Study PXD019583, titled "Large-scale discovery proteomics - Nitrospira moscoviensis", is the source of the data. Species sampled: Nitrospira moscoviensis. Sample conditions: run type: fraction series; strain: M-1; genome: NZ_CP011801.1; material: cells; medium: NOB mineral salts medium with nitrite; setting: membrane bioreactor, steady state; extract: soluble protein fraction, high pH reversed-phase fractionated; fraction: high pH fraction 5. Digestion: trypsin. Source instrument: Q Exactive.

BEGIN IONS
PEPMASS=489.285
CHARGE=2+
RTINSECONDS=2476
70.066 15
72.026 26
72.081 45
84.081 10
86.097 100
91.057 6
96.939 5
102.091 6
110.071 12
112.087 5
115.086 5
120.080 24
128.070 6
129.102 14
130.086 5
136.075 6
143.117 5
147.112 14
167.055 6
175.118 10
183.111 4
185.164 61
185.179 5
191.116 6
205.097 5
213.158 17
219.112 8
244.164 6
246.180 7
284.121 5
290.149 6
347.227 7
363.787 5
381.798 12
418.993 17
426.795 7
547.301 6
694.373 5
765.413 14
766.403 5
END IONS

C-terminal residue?
Lysine, i.e. K.

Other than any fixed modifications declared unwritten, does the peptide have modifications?
No reportable modification.

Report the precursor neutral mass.
Evaluating 2 × (m/z − 1.00728) gives 976.555 Da.

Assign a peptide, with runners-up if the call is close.
LVAFAETVK [confident]

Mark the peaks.
imm. V 72.081, imm. K-NH3 84.081, imm. L/I 86.097, imm. F 120.080, y1-H2O 129.102, y1-NH3 130.086, y1 147.112, a2 185.164, int AF-CO 191.116, b2 213.158, int AF 219.112, y2 246.180, int AFA 290.149, y3 347.227, y5 547.301, y6 694.373, y7 765.413

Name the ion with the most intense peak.
m/z 86.097 corresponds to imm. L/I, i.e. the immonium ion of leucine or isoleucine.

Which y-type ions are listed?
y1, y2, y3, y5, y6 and y7.